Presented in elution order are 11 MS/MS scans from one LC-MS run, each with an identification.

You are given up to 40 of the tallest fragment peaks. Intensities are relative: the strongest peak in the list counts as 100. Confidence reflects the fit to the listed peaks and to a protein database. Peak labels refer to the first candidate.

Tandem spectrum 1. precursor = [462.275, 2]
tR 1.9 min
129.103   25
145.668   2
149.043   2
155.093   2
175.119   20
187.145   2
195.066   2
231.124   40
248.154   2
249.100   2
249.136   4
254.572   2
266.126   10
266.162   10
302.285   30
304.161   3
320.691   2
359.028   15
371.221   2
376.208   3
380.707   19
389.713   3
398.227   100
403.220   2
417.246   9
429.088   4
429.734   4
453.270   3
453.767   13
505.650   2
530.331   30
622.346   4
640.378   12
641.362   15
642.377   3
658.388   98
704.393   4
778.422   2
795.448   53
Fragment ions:
175.119 y1
304.161 y2
417.246 y3
530.331 y4
658.388 y5
795.448 y6
398.227 y6^2
266.162 b2
640.378 y5-H2O
641.362 y5-NH3
320.691 y5-H2O^2
778.422 y6-NH3
389.713 y6-NH3^2
248.154 b2-H2O
249.136 b2-NH3
376.208 b3-H2O
453.270 precursor-H2O^2
266.126 int HQ
Possible peptides: {"KHQLLER": "99%"}
Elemental formula: C40H70N14O11
Cleavages seen: 6 of 6
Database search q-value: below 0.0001
Source protein: Spectrin alpha chain, erythrocytic 1 (SPTA1, P02549)
Residues the ladder does not order: none

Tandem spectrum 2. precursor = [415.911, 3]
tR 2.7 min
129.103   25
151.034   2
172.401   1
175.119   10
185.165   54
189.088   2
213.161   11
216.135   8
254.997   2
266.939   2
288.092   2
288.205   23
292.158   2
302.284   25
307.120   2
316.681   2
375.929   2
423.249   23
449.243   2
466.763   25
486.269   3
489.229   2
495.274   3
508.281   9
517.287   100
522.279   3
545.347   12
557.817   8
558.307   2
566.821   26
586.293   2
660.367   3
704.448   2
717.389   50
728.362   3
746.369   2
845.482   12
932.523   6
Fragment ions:
175.119 y1
288.205 y2
545.347 y4
660.367 y5
717.389 y6
845.482 y7
423.249 y7^2
932.523 y8
466.763 y8^2
517.287 y9^2
566.821 y10^2
213.161 b2
508.281 y9-H2O^2
557.817 y10-H2O^2
558.307 y10-NH3^2
185.165 a2
189.088 int TS
216.135 int SK
Possible peptides: {"LVTSKGDKELR": "99%"}
Elemental formula: C53H96N16O18
Cleavages seen: 9 of 10
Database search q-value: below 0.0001
Source protein: Fibrinogen alpha chain (FGA, P02671)
Residues the ladder does not order: K8-E9

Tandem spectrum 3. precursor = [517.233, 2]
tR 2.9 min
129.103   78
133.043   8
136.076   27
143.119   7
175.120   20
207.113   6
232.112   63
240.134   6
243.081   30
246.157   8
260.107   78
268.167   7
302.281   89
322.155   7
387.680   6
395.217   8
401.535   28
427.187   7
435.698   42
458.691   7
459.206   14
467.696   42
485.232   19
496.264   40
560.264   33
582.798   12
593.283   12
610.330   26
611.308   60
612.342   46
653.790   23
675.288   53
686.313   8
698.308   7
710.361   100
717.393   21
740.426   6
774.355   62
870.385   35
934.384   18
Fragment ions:
175.120 y1
322.155 y2
459.206 y3
560.264 y4
675.288 y5
774.355 y6
387.680 y6^2
934.384 y7
467.696 y7^2
260.107 b2
395.217 y3-CH4SO
496.264 y4-CH4SO
710.361 y6-CH4SO
870.385 y7-CH4SO
435.698 y7-CH4SO^2
458.691 y7-H2O^2
232.112 a2
485.232 precursor-CH4SO^2
133.043 Imm-C(cam)
Possible peptides: {"VC(cam)VDTHM(ox)R": "99%"}
Elemental formula: C40H68N14O14S2
Cleavages seen: 7 of 7
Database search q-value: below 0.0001
Residues the ladder does not order: none

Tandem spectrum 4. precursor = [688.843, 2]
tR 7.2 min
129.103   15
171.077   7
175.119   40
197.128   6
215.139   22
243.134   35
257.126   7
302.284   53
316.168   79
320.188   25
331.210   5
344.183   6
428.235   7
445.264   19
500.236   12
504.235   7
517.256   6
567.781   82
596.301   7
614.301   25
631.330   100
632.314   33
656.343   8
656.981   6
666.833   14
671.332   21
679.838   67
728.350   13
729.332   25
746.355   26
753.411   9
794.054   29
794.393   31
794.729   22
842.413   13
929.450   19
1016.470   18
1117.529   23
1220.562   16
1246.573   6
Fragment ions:
175.119 y1
445.264 y3
517.256 y9^2
567.781 y10^2
243.134 b2
344.183 b3
631.330 b6
746.355 b7
428.235 y3-NH3
614.301 y5-NH3
729.332 y6-NH3
842.413 y7-NH3
929.450 y8-NH3
1016.470 y9-NH3
1117.529 y10-NH3
1246.573 y11-NH3
500.236 b5-H2O
728.350 b7-H2O
215.139 a2
679.838 precursor-H2O^2
Possible peptides: {"IETSSLDGENRR": "99%"}
Elemental formula: C54H93N19O23
Cleavages seen: 6 of 11
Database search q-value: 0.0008
Source protein: Nidogen-2 (NID2, Q14112)
Residues the ladder does not order: I1-E2, S4-L6, G8-E9, N10-R11

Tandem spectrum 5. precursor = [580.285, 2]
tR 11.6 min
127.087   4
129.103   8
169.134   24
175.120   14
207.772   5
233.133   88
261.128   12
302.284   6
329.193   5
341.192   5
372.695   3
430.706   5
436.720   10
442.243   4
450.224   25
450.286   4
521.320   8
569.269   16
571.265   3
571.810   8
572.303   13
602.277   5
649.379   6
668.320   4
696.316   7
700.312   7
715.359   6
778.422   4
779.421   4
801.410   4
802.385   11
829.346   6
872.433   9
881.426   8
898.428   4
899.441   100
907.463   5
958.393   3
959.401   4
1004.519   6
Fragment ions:
341.192 y3
442.243 y4
602.277 y5
715.359 y6
802.385 y7
899.441 y8
450.224 y8^2
261.128 b2
129.103 y1-H2O
881.426 y8-H2O
700.312 b6-H2O
233.133 a2
696.316 int PSLC(cam)TH
Possible peptides: {"M(ox)IPSLC(cam)THGK": "99%"}
Elemental formula: C48H82N14O15S2
Cleavages seen: 6 of 9
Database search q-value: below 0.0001
Source protein: Fibrillin-1 (FBN1, P35555)
Residues the ladder does not order: M1-I2, H8-K10

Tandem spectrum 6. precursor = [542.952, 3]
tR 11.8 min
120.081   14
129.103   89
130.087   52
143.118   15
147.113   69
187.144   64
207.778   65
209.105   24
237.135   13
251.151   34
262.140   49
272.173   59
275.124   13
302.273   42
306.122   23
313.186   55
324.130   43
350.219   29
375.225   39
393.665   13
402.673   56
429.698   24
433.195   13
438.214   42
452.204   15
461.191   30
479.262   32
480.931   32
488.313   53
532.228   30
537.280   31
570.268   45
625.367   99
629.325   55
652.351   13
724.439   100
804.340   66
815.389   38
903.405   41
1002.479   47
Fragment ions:
147.113 y1
262.140 y2
375.225 y3
488.313 y4
625.367 y5
313.186 y5^2
724.439 y6
652.351 y12^2
480.931 y13^3
324.130 b3
461.191 b4
532.228 b5
804.340 b8
402.673 b8^2
903.405 b9
452.204 b9^2
1002.479 b10
570.268 b11^2
129.103 y1-H2O
130.087 y1-NH3
306.122 b3-H2O
393.665 b8-H2O^2
433.195 a4
537.280 precursor-NH3^3
209.105 int HA
237.135 int VH
251.151 int HL
275.124 int HH
350.219 int VHL
479.262 int HLID
Possible peptides: {"ADHHATNGVVHLIDK": "99%"}
Elemental formula: C70H111N23O22
Cleavages seen: 11 of 14
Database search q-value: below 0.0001
Source protein: Transforming growth factor-beta-induced protein ig-h3 (TGFBI, Q15582)
Residues the ladder does not order: A1-D2, T6-G8

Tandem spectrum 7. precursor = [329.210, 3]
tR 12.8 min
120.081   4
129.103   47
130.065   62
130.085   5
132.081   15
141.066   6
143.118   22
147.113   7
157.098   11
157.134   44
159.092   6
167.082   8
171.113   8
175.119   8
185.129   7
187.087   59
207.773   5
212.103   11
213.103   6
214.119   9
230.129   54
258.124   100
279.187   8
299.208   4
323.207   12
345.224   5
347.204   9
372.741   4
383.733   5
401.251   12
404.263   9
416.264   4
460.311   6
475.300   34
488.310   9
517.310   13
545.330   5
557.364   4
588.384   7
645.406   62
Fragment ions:
147.113 y1
404.263 y3
475.300 y4
588.384 y5
645.406 y6
323.207 y6^2
372.741 y7^2
401.251 y8^2
185.129 b2
129.103 y1-H2O
130.085 y1-NH3
157.134 a2
214.119 int GVG
Possible peptides: {"ALGVGLATRK": "99%"}
Elemental formula: C43H80N14O12
Cleavages seen: 7 of 9
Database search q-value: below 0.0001
Source protein: Myelin P2 protein (PMP2, P02689)
Residues the ladder does not order: A1-L2, T8-R9

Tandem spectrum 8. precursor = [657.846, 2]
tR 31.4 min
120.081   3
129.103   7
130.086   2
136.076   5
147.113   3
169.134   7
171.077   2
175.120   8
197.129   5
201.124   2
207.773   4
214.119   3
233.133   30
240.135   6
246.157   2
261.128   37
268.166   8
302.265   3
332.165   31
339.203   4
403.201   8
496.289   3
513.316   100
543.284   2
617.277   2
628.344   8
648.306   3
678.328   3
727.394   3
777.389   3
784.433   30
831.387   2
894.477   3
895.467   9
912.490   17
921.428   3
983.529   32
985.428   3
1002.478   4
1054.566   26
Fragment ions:
175.120 y1
246.157 y2
513.316 y5
628.344 y6
784.433 y8
912.490 y9
983.529 y10
1054.566 y11
261.128 b2
332.165 b3
403.201 b4
496.289 y5-NH3
894.477 y9-H2O
895.467 y9-NH3
197.129 b2-CH4SO
268.166 b3-CH4SO
339.203 b4-CH4SO
233.133 a2
Possible peptides: {"M(ox)LAAQGVDPGLAR": "99%"}
Elemental formula: C55H95N17O18S
Cleavages seen: 8 of 12
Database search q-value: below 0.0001
Source protein: Thymidine phosphorylase (TYMP, P19971)
Residues the ladder does not order: M1-L2, G6-V7, P9-L11

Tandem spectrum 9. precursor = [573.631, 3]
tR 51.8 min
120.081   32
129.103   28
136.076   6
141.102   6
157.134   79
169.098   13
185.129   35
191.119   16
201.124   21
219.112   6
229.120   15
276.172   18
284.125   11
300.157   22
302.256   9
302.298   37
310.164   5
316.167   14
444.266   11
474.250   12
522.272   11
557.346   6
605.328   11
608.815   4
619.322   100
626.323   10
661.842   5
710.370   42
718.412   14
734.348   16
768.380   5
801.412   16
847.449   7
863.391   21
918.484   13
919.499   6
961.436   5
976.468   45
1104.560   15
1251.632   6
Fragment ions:
522.272 y4
619.322 y5
310.164 y5^2
734.348 y6
863.391 y7
976.468 y8
1104.560 y9
1251.632 y10
626.323 y10^2
661.842 y11^2
710.370 y12^2
185.129 b2
300.157 b3
157.134 a2
141.102 int PA-CO
169.098 int PA
191.119 int AF-CO
201.124 int LD-CO
219.112 int AF
229.120 int LD
276.172 int FK
284.125 int DPA
316.167 int PAF
557.346 int PAFKI
120.081 Imm-F
136.076 Imm-Y
Possible peptides: {"ALDPAFKIEDPYSPR": "99%"}
Elemental formula: C79H119N19O24
Cleavages seen: 10 of 14
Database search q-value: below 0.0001
Source protein: Laminin subunit beta-1 (LAMB1, P07942)
Residues the ladder does not order: A1-L2, Y12-R15

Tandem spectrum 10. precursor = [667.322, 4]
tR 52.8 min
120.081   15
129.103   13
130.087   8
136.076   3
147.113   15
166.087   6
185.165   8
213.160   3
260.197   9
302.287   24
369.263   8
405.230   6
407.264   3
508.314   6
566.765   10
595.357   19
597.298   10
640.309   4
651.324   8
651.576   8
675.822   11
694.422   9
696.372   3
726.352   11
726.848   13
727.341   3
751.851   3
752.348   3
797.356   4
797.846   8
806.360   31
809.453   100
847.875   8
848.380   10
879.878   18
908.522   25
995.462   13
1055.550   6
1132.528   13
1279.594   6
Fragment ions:
147.113 y1
260.197 y2
407.264 y3
508.314 y4
995.462 y8
1132.528 y9
566.765 y9^2
1279.594 y10
640.309 y10^2
675.822 y11^2
726.352 y12^2
806.360 y13^2
879.878 y14^2
213.160 b2
369.263 b3
595.357 b5
694.422 b6
809.453 b7
405.230 b7^2
908.522 b8
1055.550 b9
129.103 y1-H2O
130.087 y1-NH3
797.356 y13-H2O^2
797.846 y13-NH3^2
847.875 y14-CH4SO^2
185.165 a2
651.324 precursor-CH4SO^4
120.081 Imm-F
651.576 precursor-CH4SO^4 13C
726.848 y12^2 13C
848.380 y14-CH4SO^2 13C
Possible peptides: {"LVRPEVDVM(ox)C(cam)TAFHDNEETFLK": "99%"}
Elemental formula: C116H180N30O38S2
Cleavages seen: 16 of 21
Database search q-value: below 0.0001
Source protein: Albumin (ALB, P02768)
Residues the ladder does not order: L1-V2, P4-E5, D15-E18

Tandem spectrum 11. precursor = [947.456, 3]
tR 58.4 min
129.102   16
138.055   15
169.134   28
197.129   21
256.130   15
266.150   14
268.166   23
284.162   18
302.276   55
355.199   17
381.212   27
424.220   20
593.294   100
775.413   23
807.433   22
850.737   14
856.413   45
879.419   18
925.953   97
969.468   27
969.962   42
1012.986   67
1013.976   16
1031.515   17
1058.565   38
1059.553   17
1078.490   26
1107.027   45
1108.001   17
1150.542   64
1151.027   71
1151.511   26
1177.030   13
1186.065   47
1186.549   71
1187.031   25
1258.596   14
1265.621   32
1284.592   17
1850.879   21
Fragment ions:
381.212 y3
593.294 y5
807.433 y7
1031.515 y9
1265.621 y11
1850.879 y18
925.953 y18^2
969.468 y19^2
1012.986 y20^2
1078.490 y21^2
1107.027 y22^2
1150.542 y23^2
1186.065 y24^2
856.413 y26^3
129.102 y1-H2O
1177.030 y24-H2O^2
256.130 b3-H2O
169.134 int PV-CO
197.129 int PV
266.150 int SPV-H2O
268.166 int PVA
284.162 int SPV
355.199 int SPVA
969.962 y19^2 13C
Possible peptides: {"VSSPVASGMSSPSGGSTVSFSHTLPDFSK": "90%"}
Elemental formula: C122H190N32O44S
Cleavages seen: 13 of 28
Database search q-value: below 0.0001
Source protein: Tensin-1 (TNS1, Q9HBL0)
Residues the ladder does not order: V1-S3, P4-V5, P12-V18, S19-F20, S21-H22, T23-L24, P25-D26, F27-K29

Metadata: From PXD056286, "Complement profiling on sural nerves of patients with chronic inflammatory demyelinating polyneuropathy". The sample was obtained from Homo sapiens. Sural nerve biopsies from patients with chronic inflammatory demyelinating polyneuropathy (CIDP) were profiled for complement involvement using label-free proteomics. CIDP nerves were compared with non-diseased control nerves. Protease: trypsin. Setup: Q Exactive HF, HCD.